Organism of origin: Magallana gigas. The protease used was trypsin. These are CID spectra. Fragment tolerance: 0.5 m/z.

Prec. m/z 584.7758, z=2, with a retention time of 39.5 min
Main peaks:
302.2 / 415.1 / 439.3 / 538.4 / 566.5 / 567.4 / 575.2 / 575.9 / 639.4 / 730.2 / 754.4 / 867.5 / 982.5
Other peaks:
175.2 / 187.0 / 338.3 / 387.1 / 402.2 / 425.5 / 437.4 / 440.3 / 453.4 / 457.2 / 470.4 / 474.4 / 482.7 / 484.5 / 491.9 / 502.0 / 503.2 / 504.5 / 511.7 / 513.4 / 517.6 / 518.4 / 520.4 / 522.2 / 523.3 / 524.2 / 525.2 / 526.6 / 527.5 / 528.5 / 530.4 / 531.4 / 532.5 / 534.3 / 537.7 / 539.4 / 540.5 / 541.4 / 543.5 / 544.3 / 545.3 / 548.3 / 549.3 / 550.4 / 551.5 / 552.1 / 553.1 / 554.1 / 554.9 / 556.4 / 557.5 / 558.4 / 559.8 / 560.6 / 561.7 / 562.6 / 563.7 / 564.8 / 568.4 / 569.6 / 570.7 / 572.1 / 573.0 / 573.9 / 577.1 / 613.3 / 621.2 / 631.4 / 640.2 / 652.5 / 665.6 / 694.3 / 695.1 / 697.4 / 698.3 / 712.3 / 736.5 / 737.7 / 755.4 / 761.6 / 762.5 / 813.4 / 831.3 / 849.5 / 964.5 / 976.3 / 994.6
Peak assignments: 175.2 y1 +R; 338.3 y2 +Y; 439.3 y3 +T; 538.4 y4 +V; 639.4 y5 +T; 754.4 y6 +D; 867.5 y7 +L; 982.5 y8 +D; 187.0 b2 +DA; 302.2 b3 +D; 415.1 b4 +L; 530.4 b5 +D; 631.4 b6 +T; 730.2 b7 +V; 831.3 b8 +T; 994.6 b9 +Y; 736.5 y6-H2O; 849.5 y7-H2O; 964.5 y8-H2O; 613.3 b6-H2O; 712.3 b7-H2O; 813.4 b8-H2O; 575.9 p-H2O++; 440.3 y3 isotope; 531.4 b5 isotope; 539.4 y4 isotope; 640.2 y5 isotope; 755.4 y6 isotope
Interpretation: DADLDTVTYR
Estimated confidence: confident
Not ruled out: none
Formula: C49H77N13O20
Calculated mass: 1167.5408 Da
Explained intensity: 54%
Cleavages seen: 8 of 9
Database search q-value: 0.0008
Organism: Magallana gigas
Residues the ladder does not order: D1-A2